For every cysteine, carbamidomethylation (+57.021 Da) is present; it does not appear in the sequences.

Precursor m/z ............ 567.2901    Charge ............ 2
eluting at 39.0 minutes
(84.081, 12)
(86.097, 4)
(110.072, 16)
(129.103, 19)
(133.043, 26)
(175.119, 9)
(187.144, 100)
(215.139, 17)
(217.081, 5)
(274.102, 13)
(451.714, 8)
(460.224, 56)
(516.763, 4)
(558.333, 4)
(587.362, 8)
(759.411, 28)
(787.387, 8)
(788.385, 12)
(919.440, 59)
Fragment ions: 175.119 y1, 587.362 y5, 759.411 y7, 919.440 y8, 460.224 y8++, 516.763 y9++, 215.139 b2, 451.714 y8-NH3++, 187.144 a2, 84.081 imm. K-NH3, 86.097 imm. L/I, 133.043 imm. C(cam)
First choice: TLCGDNGKLR (secure)
Explained intensity: 81% | Bonds covered: 5 of 9 | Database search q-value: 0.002 | Source protein: Oxidoreductase Rmd (rmd, Q88LX7) | Taxon: Pseudomonas putida | Measured neutral mass: 1132.566 Da

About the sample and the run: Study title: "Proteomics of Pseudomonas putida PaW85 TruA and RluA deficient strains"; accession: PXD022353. The sample was prepared from Pseudomonas putida KT2440. Sample conditions: strain: PaW85 (KT2440 isogenic); material: whole cells; genotype: wild type; medium: M9 glucose + casamino acids; time: mid-log phase. Enzyme used for proteolysis: trypsin. Measurements were performed with LTQ Orbitrap XL as the instrument.